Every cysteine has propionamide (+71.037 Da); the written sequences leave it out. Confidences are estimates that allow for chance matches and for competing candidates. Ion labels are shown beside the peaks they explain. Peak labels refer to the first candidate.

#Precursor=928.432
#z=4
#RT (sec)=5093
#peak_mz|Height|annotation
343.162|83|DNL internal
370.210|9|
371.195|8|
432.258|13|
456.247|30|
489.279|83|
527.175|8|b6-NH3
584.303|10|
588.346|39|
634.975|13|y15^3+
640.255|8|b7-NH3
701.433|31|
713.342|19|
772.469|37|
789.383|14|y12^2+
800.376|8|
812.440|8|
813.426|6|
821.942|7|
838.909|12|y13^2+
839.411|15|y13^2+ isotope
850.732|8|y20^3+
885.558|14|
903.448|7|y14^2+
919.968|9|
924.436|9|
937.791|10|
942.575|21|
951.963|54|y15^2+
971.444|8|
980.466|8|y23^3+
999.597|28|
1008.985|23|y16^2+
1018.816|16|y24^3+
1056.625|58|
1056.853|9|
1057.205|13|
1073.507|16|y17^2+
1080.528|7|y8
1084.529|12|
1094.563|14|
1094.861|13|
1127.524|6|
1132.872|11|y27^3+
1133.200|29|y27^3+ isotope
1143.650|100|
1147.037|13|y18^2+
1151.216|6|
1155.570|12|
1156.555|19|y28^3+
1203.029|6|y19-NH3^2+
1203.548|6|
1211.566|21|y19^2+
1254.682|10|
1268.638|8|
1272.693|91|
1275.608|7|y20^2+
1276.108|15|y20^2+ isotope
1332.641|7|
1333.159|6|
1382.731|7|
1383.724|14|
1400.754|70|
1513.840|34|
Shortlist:
* GGEADNLDEFLKEFENPEVPREDQQQQHQQR: fairly high
PTMs: none
Molecular formula: C156H236N48O58
Monoisotopic mass: 3709.6993 Da
Share of listed intensity explained: 31%
Backbone bonds with an ion: 14 of 30
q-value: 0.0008
Protein match: Double-strand-break repair protein rad21 homolog (RAD21, O60216)
Protein positions: 407-437
Observed mass: 3709.699 Da
Residues the ladder does not order: G1-E3, D5-L7, E9-L11, P20-D23, Q24-R31

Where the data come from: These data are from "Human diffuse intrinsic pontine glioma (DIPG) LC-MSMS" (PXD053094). Sampled organism(s): Homo sapiens. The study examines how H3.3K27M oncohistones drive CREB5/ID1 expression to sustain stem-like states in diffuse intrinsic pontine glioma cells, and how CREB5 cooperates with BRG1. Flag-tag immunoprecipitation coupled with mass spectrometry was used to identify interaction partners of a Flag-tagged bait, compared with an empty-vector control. Whole-cell lysates of DIPG cells immunoprecipitated with anti-Flag affinity gel, eluates run on SDS-PAGE, Coomassie-stained bands excised, in-gel digested and analysed by LC-MS/MS on a Q Exactive HF; database search against human UniProt at 1% FDR. Sample details: material: anti-Flag immunoprecipitate from whole-cell lysate; extract: Flag affinity pull-down, SDS-PAGE gel bands. Proteins were cut into peptides with trypsin. The peptide ions were fragmented by HCD; the mass spectrometer was Q Exactive HF.